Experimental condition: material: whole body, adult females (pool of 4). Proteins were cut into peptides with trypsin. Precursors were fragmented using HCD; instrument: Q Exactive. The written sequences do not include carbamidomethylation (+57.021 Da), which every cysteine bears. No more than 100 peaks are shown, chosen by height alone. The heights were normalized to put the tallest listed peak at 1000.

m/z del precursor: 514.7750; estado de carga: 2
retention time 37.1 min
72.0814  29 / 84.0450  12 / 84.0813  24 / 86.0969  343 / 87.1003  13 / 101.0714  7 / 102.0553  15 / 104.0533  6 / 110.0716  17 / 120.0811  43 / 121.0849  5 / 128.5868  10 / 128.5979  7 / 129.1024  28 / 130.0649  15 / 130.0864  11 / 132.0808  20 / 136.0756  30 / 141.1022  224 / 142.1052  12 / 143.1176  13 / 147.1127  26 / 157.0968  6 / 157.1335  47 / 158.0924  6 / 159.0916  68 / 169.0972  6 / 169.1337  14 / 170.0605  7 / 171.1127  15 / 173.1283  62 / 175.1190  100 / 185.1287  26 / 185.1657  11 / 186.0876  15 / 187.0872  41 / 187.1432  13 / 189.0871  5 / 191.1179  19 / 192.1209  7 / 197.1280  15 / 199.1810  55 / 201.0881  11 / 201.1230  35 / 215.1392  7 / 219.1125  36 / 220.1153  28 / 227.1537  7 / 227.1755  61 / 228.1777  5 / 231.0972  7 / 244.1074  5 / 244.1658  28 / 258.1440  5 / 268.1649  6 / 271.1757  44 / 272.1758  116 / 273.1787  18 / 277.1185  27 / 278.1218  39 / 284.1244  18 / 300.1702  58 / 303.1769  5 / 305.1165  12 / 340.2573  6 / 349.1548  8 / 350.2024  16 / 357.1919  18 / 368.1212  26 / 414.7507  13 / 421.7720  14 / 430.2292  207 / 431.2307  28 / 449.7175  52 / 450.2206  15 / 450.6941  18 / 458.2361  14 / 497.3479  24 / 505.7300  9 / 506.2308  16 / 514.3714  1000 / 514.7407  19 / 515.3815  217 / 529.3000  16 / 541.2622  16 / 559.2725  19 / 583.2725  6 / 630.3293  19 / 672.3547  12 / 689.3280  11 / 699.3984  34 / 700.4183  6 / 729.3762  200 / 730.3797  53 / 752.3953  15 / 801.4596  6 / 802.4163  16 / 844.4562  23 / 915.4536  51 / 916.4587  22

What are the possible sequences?
1. IWGLEPGEK, probability 0.99

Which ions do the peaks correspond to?
m/z 84.05: immonium E-H2O
m/z 84.08: immonium K-NH3
m/z 86.10: immonium L/I
m/z 87.10: immonium L/I M+1
m/z 102.06: immonium E
m/z 129.10: y1-H2O
m/z 130.09: y1-NH3
m/z 143.12: int(GL-CO)
m/z 147.11: y1
m/z 159.09: immonium W
m/z 171.11: int(GL)
m/z 244.11: int(WG)
m/z 258.14: y2-H2O
m/z 272.18: a2
m/z 273.18: a2 M+1
m/z 284.12: int(EPG)
m/z 300.17: b2
m/z 357.19: b3
m/z 430.23: y4
m/z 431.23: y4 M+1
m/z 449.72: y8-NH3²⁺
m/z 450.22: y8-NH3²⁺ M+1
m/z 458.24: y8²⁺
m/z 541.26: y5-H2O
m/z 559.27: y5
m/z 672.35: y6
m/z 729.38: y7
m/z 730.38: y7 M+1
m/z 915.45: y8
m/z 916.46: y8 M+1

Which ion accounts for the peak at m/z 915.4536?
That's y8 at m/z 915.4536, in other words the last 8 residues (WGLEPGEK), charge 1+.

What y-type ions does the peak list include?
y1, y4, y5, y6, y7 and y8.